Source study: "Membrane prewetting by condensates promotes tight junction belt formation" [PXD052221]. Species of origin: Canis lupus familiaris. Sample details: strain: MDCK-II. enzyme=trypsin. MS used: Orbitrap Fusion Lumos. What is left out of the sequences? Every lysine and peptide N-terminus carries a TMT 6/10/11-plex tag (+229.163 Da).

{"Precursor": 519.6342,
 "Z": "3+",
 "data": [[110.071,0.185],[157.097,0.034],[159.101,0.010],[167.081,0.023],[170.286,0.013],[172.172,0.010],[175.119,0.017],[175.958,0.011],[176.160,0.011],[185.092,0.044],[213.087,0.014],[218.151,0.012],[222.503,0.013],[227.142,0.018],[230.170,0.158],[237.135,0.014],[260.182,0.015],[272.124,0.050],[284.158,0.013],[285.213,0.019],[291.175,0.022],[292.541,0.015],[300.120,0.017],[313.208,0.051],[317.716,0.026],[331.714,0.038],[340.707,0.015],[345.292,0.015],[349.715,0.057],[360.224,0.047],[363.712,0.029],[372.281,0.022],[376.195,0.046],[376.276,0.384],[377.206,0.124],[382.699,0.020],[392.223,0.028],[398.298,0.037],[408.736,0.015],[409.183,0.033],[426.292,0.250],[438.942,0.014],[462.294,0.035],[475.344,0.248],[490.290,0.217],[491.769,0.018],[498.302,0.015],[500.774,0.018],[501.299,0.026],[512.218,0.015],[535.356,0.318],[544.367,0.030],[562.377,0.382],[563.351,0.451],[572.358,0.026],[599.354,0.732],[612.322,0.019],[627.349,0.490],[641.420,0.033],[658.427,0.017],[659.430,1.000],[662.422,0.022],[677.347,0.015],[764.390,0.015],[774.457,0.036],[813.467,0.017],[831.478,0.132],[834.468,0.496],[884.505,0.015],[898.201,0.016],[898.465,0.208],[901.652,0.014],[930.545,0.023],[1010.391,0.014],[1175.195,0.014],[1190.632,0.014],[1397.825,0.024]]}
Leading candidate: M[+15.9949]LHVGDPSVK (prob. 0.99)
Modified residues: oxidation on M1; Elemental formula: C63[13C]8H119N15[15N]2O19S; Precursor mass error: +0.6 ppm; Matched intensity: 83%; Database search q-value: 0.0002; Observed mass: 1555.881 Da; Order not shown by the fragments: none
Peaks accounted for: {"Imm-H": 110.071, "VG internal": 157.097, "PS-18 internal": 167.081, "PS internal": 185.092, "DP internal": 213.087, "intact tag": 230.170, "HV internal": 237.135, "VGD internal": 272.124, "PSV internal": 284.158, "DPS internal": 300.120, "b4^2": 363.712, "y1": 376.276, "b1": 377.206, "b5^2": 392.223, "HVGD internal": 409.183, "b2-64": 426.292, "a2": 462.294, "y2": 475.344, "b2": 490.290, "precursor-64^3": 498.302, "y3-18": 544.367, "y3": 562.377, "b3-64": 563.351, "a3": 599.354, "b3": 627.349, "y4-18": 641.420, "y4": 659.430, "b4-64": 662.422, "y5": 774.457, "y6-18": 813.467, "y6": 831.478, "b6-64": 834.468, "b6": 898.465, "y7": 930.545}